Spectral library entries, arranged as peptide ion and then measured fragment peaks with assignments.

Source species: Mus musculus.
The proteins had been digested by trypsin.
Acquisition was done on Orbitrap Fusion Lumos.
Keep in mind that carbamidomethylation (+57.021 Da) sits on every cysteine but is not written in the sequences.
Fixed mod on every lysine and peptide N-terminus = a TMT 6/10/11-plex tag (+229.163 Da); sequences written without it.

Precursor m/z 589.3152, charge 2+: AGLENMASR
120.08 (int. 41)
133.04 (int. 44)
136.08 (int. 67)
138.06 (int. 34)
144.07 (int. 33)
158.09 (int. 95) <y1-NH3>
167.09 (int. 35)
173.15 (int. 64)
175.12 (int. 274) <y1>
175.16 (int. 39)
176.16 (int. 72)
186.15 (int. 51)
188.16 (int. 106)
230.17 (int. 999) <intact tag>
245.13 (int. 46) <y2-NH3>
248.18 (int. 147)
255.15 (int. 59)
273.21 (int. 74) <a1>
301.21 (int. 68) <b1>
315.26 (int. 128)
331.22 (int. 54)
343.25 (int. 127)
358.23 (int. 69) <b2>
359.21 (int. 39)
376.28 (int. 309)
414.29 (int. 70)
443.32 (int. 53) <a3>
471.31 (int. 90) <b3>
473.33 (int. 36)
487.31 (int. 39)
504.34 (int. 84)
505.32 (int. 65)
515.34 (int. 56)
556.79 (int. 68)
557.85 (int. 33)
567.37 (int. 58)
572.36 (int. 34) <a4>
578.27 (int. 58) <y5>
580.31 (int. 46) <precursor-H2O(2+)>
580.36 (int. 66)
592.35 (int. 34)
600.36 (int. 91) <b4>
602.37 (int. 30)
663.39 (int. 44)
667.40 (int. 43)
673.41 (int. 35)
714.40 (int. 213) <b5>
764.44 (int. 54)
802.45 (int. 47)
817.45 (int. 37) <a6>
835.47 (int. 109)
845.44 (int. 72) <b6>
877.42 (int. 73) <y8>
916.47 (int. 31) <b7>
947.55 (int. 34)
948.46 (int. 53)
948.56 (int. 35)
1003.47 (int. 29)
1018.58 (int. 55)
1019.50 (int. 97)
1019.59 (int. 120)
1020.50 (int. 157)
1020.59 (int. 169)
1023.50 (int. 106)
Assignment confidence: 99%

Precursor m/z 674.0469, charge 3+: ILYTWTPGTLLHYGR
120.08 (int. 182)
132.08 (int. 68)
136.08 (int. 185) <immonium Y>
155.08 (int. 151) <int(PG)>
159.09 (int. 999) <immonium W>
175.12 (int. 117) <y1>
187.09 (int. 92)
230.17 (int. 904) <intact tag>
232.14 (int. 80) <y2>
238.12 (int. 138) <int(TPG-H2O)>
248.18 (int. 452)
251.15 (int. 98) <int(LH)>
256.13 (int. 202) <int(TPG)>
273.13 (int. 86) <int(HY-CO)>
301.13 (int. 142) <int(HY)>
301.24 (int. 72)
315.26 (int. 246) <a1>
341.22 (int. 78)
343.25 (int. 527) <b1>
369.21 (int. 90) <int(PGTL)>
376.28 (int. 305)
395.20 (int. 208) <y3>
422.26 (int. 62)
433.30 (int. 83)
454.30 (int. 68)
456.34 (int. 716) <b2>
472.23 (int. 66)
476.78 (int. 83)
477.28 (int. 103)
489.36 (int. 86)
490.77 (int. 93)
491.28 (int. 98)
507.28 (int. 75) <y9(2+)>
515.24 (int. 116) <y4-NH3>
526.79 (int. 84)
530.35 (int. 297)
532.26 (int. 377) <y4>
591.36 (int. 90)
591.41 (int. 166) <a3>
619.36 (int. 121) <int(PGTLLH)>
619.40 (int. 768) <b3>
632.36 (int. 85)
645.35 (int. 263) <y5>
646.45 (int. 66)
676.42 (int. 140)
692.42 (int. 65)
692.46 (int. 150) <a4>
693.42 (int. 138)
702.44 (int. 388) <b4-H2O>
720.45 (int. 874) <b4>
745.44 (int. 66)
758.43 (int. 163) <y6>
777.47 (int. 89)
782.42 (int. 65)
850.52 (int. 75)
859.48 (int. 102) <y7>
878.53 (int. 167)
888.52 (int. 66) <b5-H2O>
906.53 (int. 80) <b5>
916.50 (int. 324) <y8>
995.54 (int. 79) <y9-H2O>
996.53 (int. 82) <y9-NH3>
1007.58 (int. 83) <b6>
1013.55 (int. 953) <y9>
Assignment confidence: 99%

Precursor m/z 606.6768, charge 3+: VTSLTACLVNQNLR
120.08 (int. 103)
133.04 (int. 490) <immonium C(cam)>
145.10 (int. 54)
158.09 (int. 76) <y1-NH3>
175.12 (int. 411) <y1>
185.17 (int. 72)
200.14 (int. 56)
226.08 (int. 96)
230.17 (int. 531) <intact tag>
232.08 (int. 73) <int(AC)>
242.11 (int. 127)
243.11 (int. 217) <int(NQ)>
246.13 (int. 277) <int(CL-CO)>
248.18 (int. 622)
271.18 (int. 60) <y2-NH3>
274.12 (int. 81) <int(CL)>
288.20 (int. 99) <y2>
301.24 (int. 147) <a1>
329.24 (int. 318) <b1>
357.15 (int. 94) <int(NQN)>
357.22 (int. 226)
366.23 (int. 102)
376.28 (int. 147)
378.75 (int. 111)
385.22 (int. 102) <y3-NH3>
392.74 (int. 78)
402.25 (int. 134) <y3>
427.25 (int. 59)
430.29 (int. 279) <b2>
473.29 (int. 62)
489.32 (int. 111) <a3>
490.32 (int. 77)
499.31 (int. 225) <b3-H2O>
513.28 (int. 86) <y4-NH3>
517.32 (int. 999) <b3>
530.31 (int. 198) <y4>
595.85 (int. 50)
601.39 (int. 136)
602.41 (int. 212) <a4>
610.30 (int. 70)
612.39 (int. 160) <b4-H2O>
627.32 (int. 156) <y5-NH3>
630.40 (int. 854) <b4>
644.35 (int. 904) <y5>
648.32 (int. 82)
655.32 (int. 108)
687.43 (int. 146)
703.46 (int. 83) <a5>
712.32 (int. 139)
713.44 (int. 558) <b5-H2O>
726.39 (int. 73) <y6-NH3>
731.45 (int. 655) <b5>
743.42 (int. 847) <y6>
774.49 (int. 57) <a6>
784.48 (int. 216) <b6-H2O>
802.49 (int. 395) <b6>
847.53 (int. 48)
856.50 (int. 347) <y7>
858.43 (int. 48)
871.51 (int. 345)
934.52 (int. 148) <a7>
962.52 (int. 268) <b7>
1016.53 (int. 221) <y8>
1087.57 (int. 88) <y9>
Assignment confidence: 99%

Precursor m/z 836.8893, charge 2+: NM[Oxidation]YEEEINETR
136.08 (int. 100) <immonium Y>
158.09 (int. 191) <y1-NH3>
173.15 (int. 56)
175.12 (int. 589) <y1>
176.16 (int. 94)
186.15 (int. 51)
188.16 (int. 149)
230.17 (int. 813) <intact tag>
241.08 (int. 75)
244.09 (int. 68)
247.20 (int. 80)
259.09 (int. 117)
259.14 (int. 206) <y2-NH3>
273.21 (int. 109)
276.17 (int. 884) <y2>
293.11 (int. 58)
299.19 (int. 85)
316.21 (int. 50)
316.22 (int. 524) <a1>
344.21 (int. 543) <b1>
345.20 (int. 50)
357.18 (int. 59) <int(EIN)>
399.26 (int. 66)
405.21 (int. 56) <y3>
422.16 (int. 54) <int(YEE)>
427.25 (int. 221) <b2-CH4SO>
491.25 (int. 74) <b2>
502.23 (int. 111) <y4-NH3>
519.25 (int. 64) <y4>
536.30 (int. 558)
562.32 (int. 56)
590.31 (int. 131) <b3-CH4SO>
632.34 (int. 258) <y5>
691.36 (int. 90)
719.36 (int. 293) <b4-CH4SO>
761.38 (int. 215) <y6>
769.37 (int. 105)
783.35 (int. 63) <b4>
795.88 (int. 105)
804.89 (int. 999) <precursor-CH4SO(2+)>
815.39 (int. 160)
820.40 (int. 105)
848.40 (int. 364) <b5-CH4SO>
890.42 (int. 180) <y7>
944.43 (int. 554)
949.45 (int. 133)
960.42 (int. 71)
977.44 (int. 564) <b6-CH4SO>
1019.46 (int. 131) <y8>
1041.44 (int. 124) <b6>
1090.53 (int. 133) <b7-CH4SO>
1107.49 (int. 54)
1165.50 (int. 59) <y9-NH3>
1180.51 (int. 87)
1182.53 (int. 155) <y9>
1204.57 (int. 103) <b8-CH4SO>
1265.56 (int. 229) <y10-CH4SO>
1333.61 (int. 59) <b9-CH4SO>
1379.61 (int. 129) <b9-H2O>
1433.62 (int. 91)
1436.63 (int. 93)
1450.65 (int. 133)
1451.64 (int. 370)
1454.65 (int. 255)
Assignment confidence: 99%

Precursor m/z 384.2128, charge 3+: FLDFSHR
120.08 (int. 999) <immonium F>
136.08 (int. 20)
146.10 (int. 23)
155.09 (int. 44)
156.08 (int. 35)
156.59 (int. 113) <y2(2+)>
157.11 (int. 37) <y1-H2O>
158.09 (int. 108) <y1-NH3>
170.06 (int. 27)
173.15 (int. 75)
175.09 (int. 19)
175.12 (int. 496) <y1>
175.13 (int. 33)
175.16 (int. 27)
176.16 (int. 42)
179.09 (int. 24)
180.09 (int. 30)
186.15 (int. 48)
188.16 (int. 57)
195.09 (int. 22)
197.10 (int. 47) <int(SH-CO)>
200.11 (int. 27) <y3(2+)>
207.09 (int. 45) <int(SH-H2O)>
208.07 (int. 39)
225.04 (int. 23)
225.10 (int. 173) <int(SH)>
229.17 (int. 22)
230.17 (int. 974) <intact tag>
235.11 (int. 29) <int(FS)>
242.12 (int. 19)
248.18 (int. 58)
252.15 (int. 40)
265.95 (int. 18)
271.18 (int. 23)
275.40 (int. 21)
277.14 (int. 36)
278.13 (int. 31)
280.06 (int. 18)
294.17 (int. 35) <y2-H2O>
295.15 (int. 65) <y2-NH3>
299.19 (int. 40)
301.21 (int. 28)
312.18 (int. 139) <y2>
313.21 (int. 28)
343.25 (int. 29)
349.24 (int. 334) <a1>
354.16 (int. 22) <int(FSH-H2O)>
372.17 (int. 22) <int(FSH)>
376.24 (int. 27)
376.26 (int. 19)
376.28 (int. 39)
377.24 (int. 653) <b1>
381.20 (int. 20) <y3-H2O>
382.18 (int. 39) <y3-NH3>
399.21 (int. 260) <y3>
462.33 (int. 47) <a2>
490.32 (int. 186) <b2>
508.91 (int. 19)
523.35 (int. 27)
533.36 (int. 25)
546.28 (int. 68) <y4>
586.42 (int. 18)
605.35 (int. 294) <b3>
796.26 (int. 18)
Assignment confidence: 99%

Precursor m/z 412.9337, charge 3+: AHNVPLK
120.08 (int. 60)
141.10 (int. 16)
152.07 (int. 28)
169.10 (int. 31)
173.15 (int. 27)
175.16 (int. 14)
176.16 (int. 29)
183.15 (int. 102) <int(PL-CO)>
186.12 (int. 31)
186.15 (int. 16)
188.16 (int. 28)
191.09 (int. 26)
205.14 (int. 17)
205.64 (int. 617)
211.14 (int. 12) <int(PL)>
218.15 (int. 12)
219.64 (int. 374) <b2(2+)>
222.16 (int. 12)
228.15 (int. 32)
230.17 (int. 395) <intact tag>
241.16 (int. 21)
247.20 (int. 26)
248.18 (int. 27)
252.11 (int. 33) <int(HN)>
254.13 (int. 18)
254.15 (int. 50)
262.66 (int. 69)
273.21 (int. 168) <a1>
276.66 (int. 427) <b3(2+)>
293.17 (int. 21)
293.71 (int. 29) <y3(2+)>
294.68 (int. 13)
300.21 (int. 14)
301.21 (int. 510) <b1>
303.68 (int. 151)
308.18 (int. 13)
312.20 (int. 52)
313.21 (int. 15)
331.26 (int. 25)
345.20 (int. 49)
359.25 (int. 20) <y1-NH3>
375.27 (int. 16)
376.28 (int. 632) <y1>
394.28 (int. 19)
410.27 (int. 251) <a2>
437.26 (int. 25)
438.27 (int. 999) <b2>
446.28 (int. 16)
455.29 (int. 15)
459.24 (int. 12)
473.33 (int. 50)
476.27 (int. 40)
488.36 (int. 11)
489.36 (int. 445) <y2>
499.35 (int. 26)
507.29 (int. 40)
524.32 (int. 130) <a3>
552.31 (int. 307) <b3>
560.40 (int. 12)
570.32 (int. 13)
586.41 (int. 404) <y3>
598.32 (int. 17)
623.38 (int. 34) <a4>
651.38 (int. 12) <b4>
Assignment confidence: 99%